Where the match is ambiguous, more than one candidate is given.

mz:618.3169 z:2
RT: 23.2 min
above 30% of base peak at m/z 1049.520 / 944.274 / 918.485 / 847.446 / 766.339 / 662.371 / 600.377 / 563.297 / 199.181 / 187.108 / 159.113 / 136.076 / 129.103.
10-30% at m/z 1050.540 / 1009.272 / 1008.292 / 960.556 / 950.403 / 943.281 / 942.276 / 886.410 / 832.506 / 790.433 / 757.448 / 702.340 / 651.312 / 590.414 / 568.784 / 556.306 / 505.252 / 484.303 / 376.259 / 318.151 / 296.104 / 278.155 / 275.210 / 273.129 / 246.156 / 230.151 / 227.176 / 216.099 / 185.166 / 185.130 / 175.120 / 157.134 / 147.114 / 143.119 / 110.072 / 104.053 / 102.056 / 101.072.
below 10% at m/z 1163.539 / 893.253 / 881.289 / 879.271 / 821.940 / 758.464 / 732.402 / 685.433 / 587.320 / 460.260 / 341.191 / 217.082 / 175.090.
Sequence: SVMAGQVSAMVR (almost certain)
Mods: none | Elemental formula: C50H90N16O16S2 | Theoretical neutral mass: 1234.6162 Da | Matched intensity: 33% | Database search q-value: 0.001 | Neutral mass: 1234.619 Da | Specificity: one end was not made by the enzyme
Interpreted peaks: 101.072 (immonium Q); 104.053 (immonium M); 159.113 (a2); 175.120 (y1); 187.108 (b2); 318.151 (b3); 563.297 (y5); 662.371 (y6); 790.433 (y7); 847.446 (y8); 918.485 (y9); 1049.520 (y10)

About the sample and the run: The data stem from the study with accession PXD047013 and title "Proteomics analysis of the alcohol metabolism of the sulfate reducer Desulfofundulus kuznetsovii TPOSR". The sample originates from Desulfofundulus sp. TPOSR. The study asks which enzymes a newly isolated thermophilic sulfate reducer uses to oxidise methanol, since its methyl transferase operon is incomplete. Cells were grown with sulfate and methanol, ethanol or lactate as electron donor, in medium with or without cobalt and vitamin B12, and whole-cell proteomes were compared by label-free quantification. Experimental condition: strain: TPOSR (DSM 110707); genome: GCF_011393055.1; material: cells; treatment: lactate (20 mM) as electron donor; time: mid-exponential phase. The digestion used trypsin. The fragmentation method was HCD, and the measurements were made on Orbitrap Exploris 480.